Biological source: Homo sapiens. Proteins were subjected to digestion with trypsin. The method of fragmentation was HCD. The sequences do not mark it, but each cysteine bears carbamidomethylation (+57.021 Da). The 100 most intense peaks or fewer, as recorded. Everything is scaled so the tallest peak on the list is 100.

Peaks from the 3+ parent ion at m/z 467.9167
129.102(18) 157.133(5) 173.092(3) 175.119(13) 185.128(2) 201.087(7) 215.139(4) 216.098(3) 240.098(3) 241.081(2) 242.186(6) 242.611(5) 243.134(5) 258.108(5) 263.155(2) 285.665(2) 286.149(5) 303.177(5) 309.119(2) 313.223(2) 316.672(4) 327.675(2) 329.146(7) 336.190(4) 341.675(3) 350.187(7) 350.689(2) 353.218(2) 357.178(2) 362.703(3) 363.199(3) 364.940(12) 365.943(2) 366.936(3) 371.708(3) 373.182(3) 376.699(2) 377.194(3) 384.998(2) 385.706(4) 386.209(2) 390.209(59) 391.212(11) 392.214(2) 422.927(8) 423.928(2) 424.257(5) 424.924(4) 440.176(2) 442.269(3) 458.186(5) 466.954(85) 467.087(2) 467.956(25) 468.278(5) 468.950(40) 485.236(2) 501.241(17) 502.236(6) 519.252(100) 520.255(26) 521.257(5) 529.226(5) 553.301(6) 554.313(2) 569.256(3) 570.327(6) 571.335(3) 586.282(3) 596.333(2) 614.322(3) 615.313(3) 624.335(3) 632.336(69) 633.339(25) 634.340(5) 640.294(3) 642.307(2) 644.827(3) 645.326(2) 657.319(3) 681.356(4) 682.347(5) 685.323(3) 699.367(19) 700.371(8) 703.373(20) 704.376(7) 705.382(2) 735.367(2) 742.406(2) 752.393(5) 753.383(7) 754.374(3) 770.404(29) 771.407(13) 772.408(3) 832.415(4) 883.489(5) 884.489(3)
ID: LKAEQEALESQR
Assignment confidence: high
PTMs: none | Chemical formula: C58H100N18O22 | Explained intensity: 68% | From protein: Centrosome-associated protein 350 (CEP350, Q5VT06) | Organism: Homo sapiens | Neutral mass: 1400.728 Da | Residues the ladder does not order: none
Peak annotations: 519.252 (y4) | 632.336 (y5) | 390.209 (y3) | 770.404 (b7) | 520.255 (y4 13C) | 633.339 (y5 13C) | 703.373 (y6) | 699.367 (b6) | 501.241 (y4-H2O) | 175.119 (y1) | 771.407 (b7 13C) | 391.212 (y3 13C) | 700.371 (b6 13C) | 704.376 (y6 13C) | 350.187 (b6++) | 753.383 (b7-NH3) | 329.146 (internal-AEQ) | 201.087 (internal-AE) | 242.186 (b2) | 553.301 (b5-NH3) | 570.327 (b5) | 634.340 (y5 13C2) | 458.186 (internal-AEQE) | 424.257 (b4-H2O) | 682.347 (b6-NH3) | 883.489 (b8) | 752.393 (b7-H2O) | 243.134 (internal-LE) | 286.149 (y2-NH3) | 521.257 (y4 13C2) | 157.133 (internal-AL-CO) | 258.108 (internal-EQ) | 303.177 (y2) | 316.672 (y5++) | 215.139 (internal-LE-CO) | 385.706 (b7++) | 832.415 (y7) | 681.356 (b6-H2O) | 341.675 (b6-NH3++) | 772.408 (b7 13C2) | 373.182 (y3-NH3) | 442.269 (b4) | 240.098 (internal-EQ-H2O) | 615.313 (y5-NH3) | 884.489 (b8 13C) | 571.335 (b5 13C) | 173.092 (internal-AE-CO) | 216.098 (internal-SQ) | 377.194 (b7-NH3++) | 644.827 (y11++) | 185.128 (internal-AL) | 350.689 (b6++ 13C) | 285.665 (b5++) | 705.382 (y6 13C2) | 313.223 (b3) | 386.209 (b7++ 13C) | 742.406 (a7) | 376.699 (b7-H2O++) | 392.214 (y3 13C2) | 645.326 (y11++ 13C)